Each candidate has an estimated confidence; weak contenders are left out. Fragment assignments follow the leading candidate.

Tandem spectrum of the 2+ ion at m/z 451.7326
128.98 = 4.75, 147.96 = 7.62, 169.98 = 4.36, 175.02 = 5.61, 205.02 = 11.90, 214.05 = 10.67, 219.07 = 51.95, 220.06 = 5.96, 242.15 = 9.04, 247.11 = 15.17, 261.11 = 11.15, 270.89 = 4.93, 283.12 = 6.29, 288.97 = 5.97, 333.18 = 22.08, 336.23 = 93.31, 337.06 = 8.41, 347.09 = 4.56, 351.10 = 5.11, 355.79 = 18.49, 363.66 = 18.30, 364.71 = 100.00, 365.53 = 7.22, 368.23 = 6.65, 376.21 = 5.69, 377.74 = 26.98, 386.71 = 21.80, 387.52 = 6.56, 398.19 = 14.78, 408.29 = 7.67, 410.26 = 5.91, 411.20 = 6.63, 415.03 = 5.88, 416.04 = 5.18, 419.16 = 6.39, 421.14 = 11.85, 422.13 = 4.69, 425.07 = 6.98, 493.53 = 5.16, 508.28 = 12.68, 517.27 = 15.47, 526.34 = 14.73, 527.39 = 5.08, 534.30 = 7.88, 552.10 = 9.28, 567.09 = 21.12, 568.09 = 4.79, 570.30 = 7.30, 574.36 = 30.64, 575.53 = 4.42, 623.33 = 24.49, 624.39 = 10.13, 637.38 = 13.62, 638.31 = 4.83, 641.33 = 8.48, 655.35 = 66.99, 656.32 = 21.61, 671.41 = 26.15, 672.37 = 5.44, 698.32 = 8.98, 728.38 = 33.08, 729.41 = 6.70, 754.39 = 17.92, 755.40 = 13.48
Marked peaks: 147.96 [y1]; 205.02 [y2]; 333.18 [y3]; 517.27 [y5]; 574.36 [y6]; 671.41 [y7]; 336.23 [y7++]; 728.38 [y8]; 364.71 [y8++]; 408.29 [y9++]; 175.02 [b2]; 570.30 [b7]; 698.32 [b8]; 214.05 [b3-H2O]; 368.23 [b5-H2O]; 575.53 [y6 13C]; 672.37 [y7 13C]; 729.41 [y8 13C]
Possible identities:
1. SSGPGALKGE 0.99
Mods: none; Elemental formula: C37H63N11O15; Backbone bonds with an ion: 8 of 9; Protein's organism: Schizosaccharomyces pombe; Measured neutral mass: 901.451 Da

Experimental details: The sample was obtained from Schizosaccharomyces pombe OY26. The sample: strain: oy26; material: whole cell lysate; extract: in-gel digest with GluC. Proteolysis: Glu-C. Instrument: LTQ Orbitrap Elite; fragmentation: CID. Fragment tolerance: 0.5 m/z.